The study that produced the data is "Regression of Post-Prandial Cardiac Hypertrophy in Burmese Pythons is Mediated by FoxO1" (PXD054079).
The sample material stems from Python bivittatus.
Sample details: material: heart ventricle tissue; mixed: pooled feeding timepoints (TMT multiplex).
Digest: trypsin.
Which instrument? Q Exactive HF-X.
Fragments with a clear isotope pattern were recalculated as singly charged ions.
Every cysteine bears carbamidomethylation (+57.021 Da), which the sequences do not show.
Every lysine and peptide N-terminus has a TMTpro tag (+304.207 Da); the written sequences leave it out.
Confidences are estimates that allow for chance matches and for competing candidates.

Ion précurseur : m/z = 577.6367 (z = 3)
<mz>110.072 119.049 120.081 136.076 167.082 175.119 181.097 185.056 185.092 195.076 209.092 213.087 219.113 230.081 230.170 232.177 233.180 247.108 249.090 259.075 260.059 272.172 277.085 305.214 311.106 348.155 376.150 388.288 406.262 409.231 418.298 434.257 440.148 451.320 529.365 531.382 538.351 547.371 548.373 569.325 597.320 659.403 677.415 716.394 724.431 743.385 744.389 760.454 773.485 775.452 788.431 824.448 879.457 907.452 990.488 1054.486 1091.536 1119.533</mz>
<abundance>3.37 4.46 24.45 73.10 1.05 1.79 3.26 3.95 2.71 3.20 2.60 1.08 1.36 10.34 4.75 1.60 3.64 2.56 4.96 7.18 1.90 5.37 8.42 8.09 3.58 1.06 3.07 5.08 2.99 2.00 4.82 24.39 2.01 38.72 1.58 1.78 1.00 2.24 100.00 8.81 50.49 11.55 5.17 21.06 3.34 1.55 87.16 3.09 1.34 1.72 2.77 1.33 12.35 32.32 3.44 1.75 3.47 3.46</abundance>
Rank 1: EYFYM(+15.99)EPK
P(correct): 0.99
Molecular formula: C69[13C]14H121N11[15N]4O22S; Share of listed intensity explained: 85%; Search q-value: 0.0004; Protein: NAD(P) transhydrogenase, mitochondrial (LOC103052898, A0A9F2NHG5); Observed mass: 1729.888 Da; Residues whose order the peaks leave open: none
Ions assigned: {"imm F": 120.08, "imm Y": 136.08, "M(+15.99)E-28 internal": 249.09, "M(+15.99)E-18 internal": 259.08, "M(+15.99)E internal": 277.09, "intact tag": 305.21, "YM(+15.99) internal": 311.11, "a1": 406.26, "b1": 434.26, "YM(+15.99)E internal": 440.15, "y1": 451.32, "y2": 548.37, "a2": 569.33, "b2": 597.32, "y3-18": 659.40, "y3": 677.42, "a3": 716.39, "b3": 744.39, "y4-64": 760.45, "y4": 824.45, "a4": 879.46, "b4": 907.45, "b5-64": 990.49, "b5": 1054.49, "b6-64": 1119.53}